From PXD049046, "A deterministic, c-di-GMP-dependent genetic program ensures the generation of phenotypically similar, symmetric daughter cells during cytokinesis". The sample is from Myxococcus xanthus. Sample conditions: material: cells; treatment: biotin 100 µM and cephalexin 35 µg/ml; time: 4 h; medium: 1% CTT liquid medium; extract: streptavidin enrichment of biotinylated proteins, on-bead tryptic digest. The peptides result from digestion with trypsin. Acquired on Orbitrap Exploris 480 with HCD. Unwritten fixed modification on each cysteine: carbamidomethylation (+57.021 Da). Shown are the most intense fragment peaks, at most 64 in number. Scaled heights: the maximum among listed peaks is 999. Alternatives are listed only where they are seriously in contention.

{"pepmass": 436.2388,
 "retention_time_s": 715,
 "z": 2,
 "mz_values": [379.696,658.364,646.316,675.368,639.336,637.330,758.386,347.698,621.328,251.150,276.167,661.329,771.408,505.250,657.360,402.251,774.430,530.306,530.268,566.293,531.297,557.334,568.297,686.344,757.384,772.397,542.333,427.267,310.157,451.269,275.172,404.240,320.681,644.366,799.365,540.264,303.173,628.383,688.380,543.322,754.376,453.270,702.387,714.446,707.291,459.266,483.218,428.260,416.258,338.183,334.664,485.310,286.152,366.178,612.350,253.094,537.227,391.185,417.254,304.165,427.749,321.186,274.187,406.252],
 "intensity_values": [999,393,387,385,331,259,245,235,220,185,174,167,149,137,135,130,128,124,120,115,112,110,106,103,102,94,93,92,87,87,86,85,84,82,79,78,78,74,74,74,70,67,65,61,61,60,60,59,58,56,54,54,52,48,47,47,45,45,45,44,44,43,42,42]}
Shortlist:
#1 IHDLM[Oxidation]VK (90%)
Modifications: oxidation on M5
Theoretical neutral mass: 870.4633 Da
Mass error: -0.3 ppm
Share of listed intensity explained: 26%
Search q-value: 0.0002
Precursor neutral mass: 870.463 Da
Peak labels:
y(6)²⁺: 379.696
y(6): 758.386
y(6)-CH4SO²⁺: 347.698
y(5): 621.328
b(2): 251.150
p-CH4SO²⁺: 404.240
a(3): 338.183
b(3): 366.178
Probably co-isolated: VNDGPLAGK, 2+, precursor 435.74. Ions: y(3) 275.172, b(5) 483.218, y(5) 485.310, y(6) 542.333, y(7) 657.360